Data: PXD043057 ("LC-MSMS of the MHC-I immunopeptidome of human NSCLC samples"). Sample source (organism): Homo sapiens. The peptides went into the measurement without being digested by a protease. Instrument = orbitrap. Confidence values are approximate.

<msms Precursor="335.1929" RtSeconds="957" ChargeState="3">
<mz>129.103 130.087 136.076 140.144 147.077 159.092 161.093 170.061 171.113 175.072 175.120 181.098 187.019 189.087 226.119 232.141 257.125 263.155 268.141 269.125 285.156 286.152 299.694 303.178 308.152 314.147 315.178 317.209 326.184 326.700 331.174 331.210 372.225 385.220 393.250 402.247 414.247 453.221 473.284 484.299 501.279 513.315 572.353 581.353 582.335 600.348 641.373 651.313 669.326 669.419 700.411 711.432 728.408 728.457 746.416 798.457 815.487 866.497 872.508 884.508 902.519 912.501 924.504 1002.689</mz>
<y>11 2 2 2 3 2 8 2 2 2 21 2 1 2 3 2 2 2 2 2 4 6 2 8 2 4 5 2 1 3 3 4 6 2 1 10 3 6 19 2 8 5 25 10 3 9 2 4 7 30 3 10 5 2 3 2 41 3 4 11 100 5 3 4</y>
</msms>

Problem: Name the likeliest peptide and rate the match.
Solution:
* TSSRVAVQR	0.99

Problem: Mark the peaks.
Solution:
147.077 → internal SS-CO
161.093 → a2
171.113 → internal VA
175.072 → internal SS
175.120 → y1
189.087 → b2
286.152 → y2-NH3
303.178 → y2
331.174 → internal SSR
385.220 → y3-NH3
402.247 → y3
414.247 → internal SRVA
473.284 → y4
572.353 → y5
711.432 → y6-NH3
728.457 → y6
798.457 → y7-NH3
815.487 → y7
884.508 → y8-H2O
902.519 → y8

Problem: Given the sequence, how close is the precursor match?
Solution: The theoretical value, m/z 335.1930, yields a relative error of -0.2 ppm.

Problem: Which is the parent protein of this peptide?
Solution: Tensin-3 (TNS3, Q68CZ2), residues 637 to 645.